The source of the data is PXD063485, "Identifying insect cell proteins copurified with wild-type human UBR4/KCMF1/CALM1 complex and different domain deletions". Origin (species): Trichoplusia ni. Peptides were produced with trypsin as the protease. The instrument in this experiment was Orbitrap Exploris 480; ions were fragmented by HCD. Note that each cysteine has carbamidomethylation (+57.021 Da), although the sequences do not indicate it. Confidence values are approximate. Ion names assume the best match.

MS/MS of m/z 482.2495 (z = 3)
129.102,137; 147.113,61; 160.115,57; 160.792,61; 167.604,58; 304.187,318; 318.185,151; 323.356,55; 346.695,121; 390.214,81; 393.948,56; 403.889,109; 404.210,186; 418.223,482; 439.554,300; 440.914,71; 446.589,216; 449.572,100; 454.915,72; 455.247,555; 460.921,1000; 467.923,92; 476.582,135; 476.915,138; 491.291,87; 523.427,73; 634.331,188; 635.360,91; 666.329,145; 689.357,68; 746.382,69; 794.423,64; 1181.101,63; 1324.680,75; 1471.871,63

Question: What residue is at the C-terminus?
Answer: Lysine, symbol K.

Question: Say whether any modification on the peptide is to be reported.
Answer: Yes. Modification(s): oxidation on M8.

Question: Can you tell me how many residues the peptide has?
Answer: A total of 12 residues.

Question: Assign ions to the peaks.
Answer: 147.11 -> y1; 491.29 -> y4; 666.33 -> y11++; 635.36 -> b5; 318.19 -> b5++; 346.70 -> b6++; 404.21 -> b7++; 129.10 -> y1-H2O; 689.36 -> y6-CH4SO; 746.38 -> y7-CH4SO; 634.33 -> y11-CH4SO++

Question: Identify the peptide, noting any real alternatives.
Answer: IIRDHGDM(ox)TSRK
Confidence: 99%
Alternatives: nothing close

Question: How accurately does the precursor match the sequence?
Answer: Since the calculated m/z is 482.2490, the error works out to +1.0 ppm.

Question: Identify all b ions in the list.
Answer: b5, b6 and b7.

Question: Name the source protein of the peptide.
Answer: Pre-mRNA-processing-splicing factor 8 (LOC113502029, A0A7E5WFK0), residues 98 to 109.

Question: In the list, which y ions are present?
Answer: y1, y4 and y11.